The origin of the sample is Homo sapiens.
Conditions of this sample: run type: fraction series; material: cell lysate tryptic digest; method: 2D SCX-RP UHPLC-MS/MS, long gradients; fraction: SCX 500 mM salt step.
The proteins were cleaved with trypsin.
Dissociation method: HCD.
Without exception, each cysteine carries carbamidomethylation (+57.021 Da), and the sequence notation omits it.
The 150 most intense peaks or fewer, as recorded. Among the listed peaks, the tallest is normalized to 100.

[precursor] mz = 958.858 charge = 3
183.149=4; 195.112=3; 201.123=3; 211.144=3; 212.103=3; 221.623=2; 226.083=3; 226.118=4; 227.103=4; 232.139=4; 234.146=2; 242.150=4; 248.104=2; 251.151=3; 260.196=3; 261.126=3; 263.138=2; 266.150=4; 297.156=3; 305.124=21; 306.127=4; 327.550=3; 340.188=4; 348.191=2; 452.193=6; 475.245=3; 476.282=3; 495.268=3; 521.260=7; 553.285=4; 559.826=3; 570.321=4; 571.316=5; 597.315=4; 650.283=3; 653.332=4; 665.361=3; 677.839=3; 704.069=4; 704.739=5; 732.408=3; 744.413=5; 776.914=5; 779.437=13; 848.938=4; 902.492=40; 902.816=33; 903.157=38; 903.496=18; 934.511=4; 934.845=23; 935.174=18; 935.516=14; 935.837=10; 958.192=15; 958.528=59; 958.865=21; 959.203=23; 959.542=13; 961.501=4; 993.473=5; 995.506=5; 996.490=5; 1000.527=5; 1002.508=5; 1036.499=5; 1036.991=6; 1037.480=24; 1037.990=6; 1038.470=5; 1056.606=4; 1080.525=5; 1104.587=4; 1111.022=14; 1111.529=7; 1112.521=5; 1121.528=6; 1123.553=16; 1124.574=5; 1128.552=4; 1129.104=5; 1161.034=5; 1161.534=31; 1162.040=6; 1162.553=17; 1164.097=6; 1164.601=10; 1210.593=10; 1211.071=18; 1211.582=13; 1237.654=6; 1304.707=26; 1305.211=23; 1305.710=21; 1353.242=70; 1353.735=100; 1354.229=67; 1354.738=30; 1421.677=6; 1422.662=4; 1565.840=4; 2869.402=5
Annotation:
779.44 → y(6)
995.51 → y(8)
1124.57 → y(9)
1237.65 → y(10)
1565.84 → y(13)
1129.10 → y(20)^2
1164.60 → y(21)^2
935.17 → y(26)^3
266.15 → b(3)
476.28 → b(5)
570.32 → b(12)^2
935.52 → y(26)^3 iso1
ID: APPPLAAALAHEAVSQLLQ(+0.98)TDLSEFRK, 90%
Mods: deamidation on Q19
Molecular formula: C129H208N34O40
Matched intensity: 8%
Bonds covered: 11 of 26
From protein: Protein phosphatase 1F (PPM1F, P49593)
Residues: 71-97
Protein's organism: Homo sapiens
Observed mass: 2873.552 Da
Order not shown by the fragments: P4-L5, A8-E12, A13-V14, S15-L17, T20-D21, L22-K27